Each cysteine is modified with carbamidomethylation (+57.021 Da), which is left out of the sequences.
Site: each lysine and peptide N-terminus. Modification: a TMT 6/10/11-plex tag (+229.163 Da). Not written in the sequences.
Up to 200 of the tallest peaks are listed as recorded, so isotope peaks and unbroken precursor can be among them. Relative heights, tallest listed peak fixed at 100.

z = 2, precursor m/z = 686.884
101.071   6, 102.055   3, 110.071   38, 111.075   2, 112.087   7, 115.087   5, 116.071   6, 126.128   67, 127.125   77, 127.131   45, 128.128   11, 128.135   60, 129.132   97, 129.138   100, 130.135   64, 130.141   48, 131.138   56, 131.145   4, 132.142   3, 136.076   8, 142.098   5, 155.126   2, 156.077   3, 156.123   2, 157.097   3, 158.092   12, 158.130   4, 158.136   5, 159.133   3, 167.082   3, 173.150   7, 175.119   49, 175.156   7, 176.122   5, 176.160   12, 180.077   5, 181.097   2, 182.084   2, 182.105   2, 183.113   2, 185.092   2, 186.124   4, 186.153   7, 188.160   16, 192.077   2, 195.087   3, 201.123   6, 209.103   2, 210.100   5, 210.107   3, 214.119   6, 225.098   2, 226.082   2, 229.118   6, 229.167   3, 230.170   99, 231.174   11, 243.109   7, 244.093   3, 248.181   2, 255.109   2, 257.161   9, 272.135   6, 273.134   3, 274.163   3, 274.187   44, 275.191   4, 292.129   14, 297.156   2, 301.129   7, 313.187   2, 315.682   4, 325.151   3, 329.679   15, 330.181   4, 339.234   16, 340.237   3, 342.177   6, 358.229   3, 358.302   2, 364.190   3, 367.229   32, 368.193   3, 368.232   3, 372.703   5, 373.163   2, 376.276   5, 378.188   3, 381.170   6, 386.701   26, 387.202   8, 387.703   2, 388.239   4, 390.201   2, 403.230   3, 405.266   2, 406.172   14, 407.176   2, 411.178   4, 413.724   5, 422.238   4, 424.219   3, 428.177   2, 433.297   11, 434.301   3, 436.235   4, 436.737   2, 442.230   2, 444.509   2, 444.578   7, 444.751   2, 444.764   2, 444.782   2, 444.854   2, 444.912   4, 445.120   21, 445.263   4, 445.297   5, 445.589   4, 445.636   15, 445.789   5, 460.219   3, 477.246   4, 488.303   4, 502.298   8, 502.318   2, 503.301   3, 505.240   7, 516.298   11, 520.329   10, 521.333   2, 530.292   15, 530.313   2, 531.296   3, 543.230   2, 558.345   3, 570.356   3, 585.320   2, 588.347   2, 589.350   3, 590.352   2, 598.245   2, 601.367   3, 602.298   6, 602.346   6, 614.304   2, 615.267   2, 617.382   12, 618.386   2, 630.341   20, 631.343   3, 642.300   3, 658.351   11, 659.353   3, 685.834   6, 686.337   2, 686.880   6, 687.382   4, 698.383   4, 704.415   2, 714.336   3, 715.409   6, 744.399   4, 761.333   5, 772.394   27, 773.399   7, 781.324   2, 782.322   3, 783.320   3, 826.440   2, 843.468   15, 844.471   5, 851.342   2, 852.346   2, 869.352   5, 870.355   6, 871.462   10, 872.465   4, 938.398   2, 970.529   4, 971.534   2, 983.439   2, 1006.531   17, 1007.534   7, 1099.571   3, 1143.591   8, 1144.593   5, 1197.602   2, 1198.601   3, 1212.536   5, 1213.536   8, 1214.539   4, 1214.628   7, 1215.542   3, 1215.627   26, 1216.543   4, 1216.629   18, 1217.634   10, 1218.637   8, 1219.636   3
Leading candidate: HYQNVVEVR
Probability correct: 0.99
Could also be: none found
Formula: C58[13C]4H98N17[15N]O17 | Calculated monoisotopic mass: 1371.7462 Da | Bond coverage: 8 of 8 | Protein match: Semenogelin-1 (SEMG1, P04279) | Protein positions: 219-227 | Organism: Homo sapiens | Precursor neutral mass: 1371.753 Da | Specificity: one end was not made by the enzyme | Order not fixed by the main ion series: none
Explained peaks: imm. Q 101.071; imm. E 102.055; imm. H 110.071; imm. H M+1 111.075; imm. R-NH3 112.087; reporter ion 126.128; reporter ion 127.125; reporter ion 127.131; reporter ion 128.128; reporter ion 128.135; reporter ion 129.132; reporter ion 129.138; reporter ion 130.135; reporter ion 130.141; reporter ion 131.138; reporter ion 131.145; reporter ion M+1 132.142; imm. Y 136.076; y1-NH3 158.092; y1 175.119; y1 M+1 176.122; intact tag 230.170; intact tag M+1 231.174; y2-NH3 257.161; y2 274.187; y2 M+1 275.191; internal NVV 313.187; a1 339.234; a1 M+1 340.237; internal QNV 342.177; b1 367.229; b1 M+1 368.232; b4-NH3²⁺ 378.188; b4²⁺ 386.701; b4²⁺ M+1 387.202; b4²⁺ M+2 387.703; y3 403.230; internal YQN 406.172; internal YQN M+1 407.176; y7-NH3²⁺ 413.724; y7²⁺ 422.238; b5²⁺ 436.235; b5²⁺ M+1 436.737; internal NVVE 442.230; y4 502.298; y4 M+1 503.301; internal YQNV 505.240; b2 530.292; b2 M+1 531.296; y5 601.367; b3 658.351; b3 M+1 659.353; precursor²⁺ 686.880; precursor²⁺ M+1 687.382; y6-NH3 698.383; y6 715.409; a4 744.399; b4 772.394; b4 M+1 773.399; y7-NH3 826.440; y7 843.468; y7 M+1 844.471; b5 871.462; b5 M+1 872.465; b6 970.529; b6 M+1 971.534; y8 1006.531; y8 M+1 1007.534; b7 1099.571

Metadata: Sample species: Homo sapiens. Sample details: material: seminal plasma. Protease for the digest: trypsin. The spectra come from LTQ Orbitrap Velos, and fragmentation was by HCD.